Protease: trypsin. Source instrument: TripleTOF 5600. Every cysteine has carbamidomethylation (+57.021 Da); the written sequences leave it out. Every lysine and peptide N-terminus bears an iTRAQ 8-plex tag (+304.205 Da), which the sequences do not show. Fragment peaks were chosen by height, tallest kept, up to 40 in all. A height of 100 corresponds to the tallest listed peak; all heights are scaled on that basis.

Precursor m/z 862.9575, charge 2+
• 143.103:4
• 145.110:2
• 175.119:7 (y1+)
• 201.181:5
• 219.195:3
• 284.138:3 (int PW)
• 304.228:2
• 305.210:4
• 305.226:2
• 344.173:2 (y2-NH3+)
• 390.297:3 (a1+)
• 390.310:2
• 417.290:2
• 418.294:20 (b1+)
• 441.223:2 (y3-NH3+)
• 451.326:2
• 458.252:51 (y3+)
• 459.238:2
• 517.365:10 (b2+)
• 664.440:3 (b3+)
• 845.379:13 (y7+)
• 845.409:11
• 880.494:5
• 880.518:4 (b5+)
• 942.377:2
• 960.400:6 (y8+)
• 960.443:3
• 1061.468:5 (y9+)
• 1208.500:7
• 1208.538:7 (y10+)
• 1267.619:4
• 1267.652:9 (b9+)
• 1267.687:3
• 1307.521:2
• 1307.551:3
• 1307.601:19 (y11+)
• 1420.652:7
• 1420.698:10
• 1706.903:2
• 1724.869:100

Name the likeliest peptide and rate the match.
  IVFTN[Deamidated]GSQDPWR (0.99)

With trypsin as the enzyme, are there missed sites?
None were missed.

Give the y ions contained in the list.
y1, y3, y7, y8, y9, y10 and y11.